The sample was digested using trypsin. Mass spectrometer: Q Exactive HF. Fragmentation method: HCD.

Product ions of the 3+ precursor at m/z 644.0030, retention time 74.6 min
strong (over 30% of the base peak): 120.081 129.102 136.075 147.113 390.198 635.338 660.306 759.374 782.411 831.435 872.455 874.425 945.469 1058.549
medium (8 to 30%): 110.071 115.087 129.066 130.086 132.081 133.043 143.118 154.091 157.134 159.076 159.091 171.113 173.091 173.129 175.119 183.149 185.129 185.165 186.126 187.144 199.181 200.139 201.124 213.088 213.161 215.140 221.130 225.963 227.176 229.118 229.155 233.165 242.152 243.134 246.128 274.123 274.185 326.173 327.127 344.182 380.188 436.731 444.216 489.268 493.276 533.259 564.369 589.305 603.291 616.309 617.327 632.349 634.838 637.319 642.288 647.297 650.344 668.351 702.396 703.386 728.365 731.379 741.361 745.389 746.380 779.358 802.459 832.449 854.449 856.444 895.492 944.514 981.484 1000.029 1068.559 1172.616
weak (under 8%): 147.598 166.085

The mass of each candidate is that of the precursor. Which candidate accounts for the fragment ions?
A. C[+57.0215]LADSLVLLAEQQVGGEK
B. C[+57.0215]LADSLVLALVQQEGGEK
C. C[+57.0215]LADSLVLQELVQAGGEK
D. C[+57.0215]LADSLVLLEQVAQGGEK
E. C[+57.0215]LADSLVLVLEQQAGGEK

Choose A, C[+57.0215]LADSLVLLAEQQVGGEK. Matched ions (b and y): 12 for A, 9 for B, 8 for C, 9 for D and 8 for E.

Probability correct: 99%
Interpreted peaks:
129.102: y1-H2O
130.086: y1-NH3
133.043: a1
147.113: y1
246.128: a2
274.123: b2
390.198: y4
489.268: y5
617.327: y6
642.288: b6-H2O
660.306: b6
728.365: y7-NH3
731.379: a7
741.361: b7-H2O
745.389: y7
759.374: b7
854.449: b8-H2O
872.455: b8
874.425: y8
945.469: y9
1058.549: y10